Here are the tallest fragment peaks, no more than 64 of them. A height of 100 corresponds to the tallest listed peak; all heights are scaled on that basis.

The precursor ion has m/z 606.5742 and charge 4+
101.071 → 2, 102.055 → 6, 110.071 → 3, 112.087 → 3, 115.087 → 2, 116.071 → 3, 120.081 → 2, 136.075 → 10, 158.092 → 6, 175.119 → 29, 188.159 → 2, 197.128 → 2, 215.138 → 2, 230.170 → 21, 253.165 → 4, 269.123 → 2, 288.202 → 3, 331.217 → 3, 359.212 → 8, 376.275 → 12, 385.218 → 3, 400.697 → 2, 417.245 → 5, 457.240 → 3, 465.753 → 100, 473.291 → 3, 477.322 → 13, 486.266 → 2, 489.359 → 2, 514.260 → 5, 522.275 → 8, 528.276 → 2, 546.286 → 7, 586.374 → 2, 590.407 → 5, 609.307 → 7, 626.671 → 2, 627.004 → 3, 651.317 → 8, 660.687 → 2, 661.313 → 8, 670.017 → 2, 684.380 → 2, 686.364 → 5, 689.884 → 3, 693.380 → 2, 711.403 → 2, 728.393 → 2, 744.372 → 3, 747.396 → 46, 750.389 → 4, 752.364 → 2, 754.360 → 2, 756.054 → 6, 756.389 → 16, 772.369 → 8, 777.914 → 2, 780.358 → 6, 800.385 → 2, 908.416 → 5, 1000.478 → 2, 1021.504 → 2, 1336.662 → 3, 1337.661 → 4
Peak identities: 175.119 -> y1+, 417.245 -> y3+, 546.286 -> y4+, 661.313 -> y5+, 465.753 -> y7++, 359.212 -> b1+, 522.275 -> b2+, 651.317 -> b3+, 780.358 -> b4+, 908.416 -> b5+, 1021.504 -> b6+, 689.884 -> b7++, 747.396 -> b8++, 626.671 -> b11+++, 750.389 -> b14+++, 158.092 -> y1-NH3+, 528.276 -> y4-H2O+, 800.385 -> y6-NH3+, 400.697 -> y6-NH3++, 457.240 -> y7-NH3++, 514.260 -> y8-H2O++, 693.380 -> y9-NH3++, 331.217 -> a1+, 752.364 -> a4+, 385.218 -> DLR internal, 473.291 -> K[TMT6plex]D internal, 586.374 -> IK[TMT6plex]D internal, 101.071 -> imm Q, 102.055 -> imm E, 112.087 -> imm R-NH3, 136.075 -> imm Y, 230.170 -> tag ion, 627.004 -> b11+++ iso1
Match: [TMT6plex]-EYEEQIK[TMT6plex]DLRDELER
Estimated confidence: very strong
Precursor mass error: -2.8 ppm | Share of listed intensity explained: 72% | Backbone bonds with an ion: 12 of 14 | Protein: GTPase IMAP family member 4 (Gimap4, Q99JY3) | Protein positions: 258-272 | Organism: Mus musculus

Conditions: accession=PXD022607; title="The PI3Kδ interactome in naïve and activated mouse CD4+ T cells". Sampled organism(s): Mus musculus. Sample details: material: CD4+ T cell blasts; extract: streptavidin affinity purification; mixed: p110δ-AviTag vs control pull-down, unstimulated vs TCR-stimulated. Protein cleavage by trypsin. Instrument used: Q Exactive Plus. Fragmentation used: HCD.